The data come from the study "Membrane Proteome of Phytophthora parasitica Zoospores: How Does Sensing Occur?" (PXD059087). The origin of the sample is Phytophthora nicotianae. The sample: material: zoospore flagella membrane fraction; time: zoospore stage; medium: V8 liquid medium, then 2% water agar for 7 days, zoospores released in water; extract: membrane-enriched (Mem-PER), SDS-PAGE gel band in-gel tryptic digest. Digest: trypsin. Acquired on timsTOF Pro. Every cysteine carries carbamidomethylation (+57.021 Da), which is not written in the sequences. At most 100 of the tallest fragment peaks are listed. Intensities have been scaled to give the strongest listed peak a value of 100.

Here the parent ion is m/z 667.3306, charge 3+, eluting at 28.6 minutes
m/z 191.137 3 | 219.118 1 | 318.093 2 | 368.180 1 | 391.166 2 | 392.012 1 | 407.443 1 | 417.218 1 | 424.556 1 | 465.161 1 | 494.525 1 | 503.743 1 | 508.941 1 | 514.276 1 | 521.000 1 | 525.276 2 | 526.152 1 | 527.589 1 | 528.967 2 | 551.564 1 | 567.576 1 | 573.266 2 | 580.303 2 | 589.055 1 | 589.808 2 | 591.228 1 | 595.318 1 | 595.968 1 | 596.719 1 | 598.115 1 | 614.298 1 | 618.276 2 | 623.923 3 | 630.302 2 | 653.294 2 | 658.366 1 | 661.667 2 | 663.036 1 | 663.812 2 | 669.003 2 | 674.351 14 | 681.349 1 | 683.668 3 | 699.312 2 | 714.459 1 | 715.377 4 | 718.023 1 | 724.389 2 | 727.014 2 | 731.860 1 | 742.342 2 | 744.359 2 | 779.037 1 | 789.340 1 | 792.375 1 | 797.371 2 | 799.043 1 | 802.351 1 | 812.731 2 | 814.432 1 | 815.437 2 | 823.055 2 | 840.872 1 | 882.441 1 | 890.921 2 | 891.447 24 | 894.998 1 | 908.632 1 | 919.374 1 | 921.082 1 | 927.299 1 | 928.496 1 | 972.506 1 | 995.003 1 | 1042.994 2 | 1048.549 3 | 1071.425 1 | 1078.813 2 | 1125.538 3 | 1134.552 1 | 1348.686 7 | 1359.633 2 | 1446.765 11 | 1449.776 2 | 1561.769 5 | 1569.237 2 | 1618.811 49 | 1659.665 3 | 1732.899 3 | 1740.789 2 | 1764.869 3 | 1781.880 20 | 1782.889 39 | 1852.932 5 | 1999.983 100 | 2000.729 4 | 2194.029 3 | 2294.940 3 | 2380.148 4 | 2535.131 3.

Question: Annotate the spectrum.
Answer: 653.294 [b6+], 674.351 [y13++], 715.377 [y14-NH3++], 814.432 [y8+], 882.441 [y17-H2O++], 891.447 [y17++], 1048.549 [y10+], 1446.765 [y14+], 1618.811 [y16+], 1740.789 [b17+], 1764.869 [y17-NH3+], 1781.880 [y17+], 1782.889 [y17+ isotope], 1852.932 [y18+], 1999.983 [precursor+]

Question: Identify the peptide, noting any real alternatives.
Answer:
#1 FAYGDVGLEPHVAPGDDIK | 0.99